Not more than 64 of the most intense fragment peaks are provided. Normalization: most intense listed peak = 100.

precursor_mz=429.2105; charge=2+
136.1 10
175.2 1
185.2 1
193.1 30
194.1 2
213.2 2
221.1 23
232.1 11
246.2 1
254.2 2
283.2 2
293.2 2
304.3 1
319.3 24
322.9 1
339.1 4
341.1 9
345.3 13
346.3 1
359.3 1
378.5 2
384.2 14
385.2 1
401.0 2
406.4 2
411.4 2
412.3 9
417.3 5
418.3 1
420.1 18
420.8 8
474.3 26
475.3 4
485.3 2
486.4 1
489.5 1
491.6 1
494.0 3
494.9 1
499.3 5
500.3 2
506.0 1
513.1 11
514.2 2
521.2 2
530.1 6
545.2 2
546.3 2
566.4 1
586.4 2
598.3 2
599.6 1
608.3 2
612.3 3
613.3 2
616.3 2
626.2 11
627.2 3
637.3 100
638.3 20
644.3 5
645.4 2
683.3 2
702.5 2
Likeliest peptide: GYYELGR (99%)
Modified residues: none | Formula: C39H56N10O12 | Calculated mass: 856.4079 Da | Error: -1.7 ppm | Intensity explained: 74% | Stretches of unproven order: G1-Y2
Fragment matches: 232.1 [y2], 345.3 [y3], 474.3 [y4], 637.3 [y5], 319.3 [y5^2+], 221.1 [b2], 384.2 [b3], 513.1 [b4], 626.2 [b5], 683.3 [b6], 193.1 [a2], 420.1 [p-H2O^2+], 136.1 [immonium Y], 385.2 [b3 isotope], 475.3 [y4 isotope], 514.2 [b4 isotope], 627.2 [b5 isotope], 638.3 [y5 isotope]

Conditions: Sample species: Magallana gigas. Peptides were generated by digestion with trypsin. Fragments were measured at unit resolution, so match them within 0.5 m/z.